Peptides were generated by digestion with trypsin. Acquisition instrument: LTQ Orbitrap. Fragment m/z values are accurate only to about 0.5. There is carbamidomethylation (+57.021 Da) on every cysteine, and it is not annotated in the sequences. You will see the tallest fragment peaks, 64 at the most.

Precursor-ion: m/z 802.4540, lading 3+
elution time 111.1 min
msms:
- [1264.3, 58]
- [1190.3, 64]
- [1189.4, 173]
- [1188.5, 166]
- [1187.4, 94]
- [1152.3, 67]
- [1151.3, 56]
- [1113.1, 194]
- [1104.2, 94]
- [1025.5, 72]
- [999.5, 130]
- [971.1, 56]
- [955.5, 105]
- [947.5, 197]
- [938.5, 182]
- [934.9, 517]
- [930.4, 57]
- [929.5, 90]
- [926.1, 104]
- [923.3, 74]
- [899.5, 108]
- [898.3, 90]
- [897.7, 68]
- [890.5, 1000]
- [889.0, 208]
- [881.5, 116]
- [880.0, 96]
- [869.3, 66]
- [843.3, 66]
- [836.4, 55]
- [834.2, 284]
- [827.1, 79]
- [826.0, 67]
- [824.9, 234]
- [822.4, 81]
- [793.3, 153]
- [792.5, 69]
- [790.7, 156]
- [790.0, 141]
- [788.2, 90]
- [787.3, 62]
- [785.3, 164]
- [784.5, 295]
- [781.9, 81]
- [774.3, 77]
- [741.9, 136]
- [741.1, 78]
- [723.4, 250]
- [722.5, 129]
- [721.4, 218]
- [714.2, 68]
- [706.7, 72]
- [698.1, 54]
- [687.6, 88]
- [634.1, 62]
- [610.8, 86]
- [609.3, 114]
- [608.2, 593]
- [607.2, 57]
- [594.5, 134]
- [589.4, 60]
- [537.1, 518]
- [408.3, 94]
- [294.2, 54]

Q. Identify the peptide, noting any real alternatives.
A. EIIGVVSQEPVLFATTIAENIR(+6)
Chance of being right: 99%

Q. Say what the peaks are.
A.
890.5  b17-H2O^2
608.2  y5
537.1  y4
934.9  b18^2
721.4  y6
889.0  y16-H2O^2
947.5  y17^2
1113.1  b21^2
938.5  y17-H2O^2 or b9-NH3
790.7  y14^2
741.9  b14^2
999.5  b19^2
722.5  y6 13C
609.3  y5 13C
899.5  b17^2
955.5  b9
926.1  b18-H2O^2
408.3  y3
1104.2  b21-H2O^2
898.3  y16^2
822.4  y7
923.3  y8
1025.5  y19^2
792.5  b15^2
294.2  y2

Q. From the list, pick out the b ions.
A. b9, b14, b15, b17, b18, b19 and b21.

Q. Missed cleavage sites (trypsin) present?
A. Count: 0.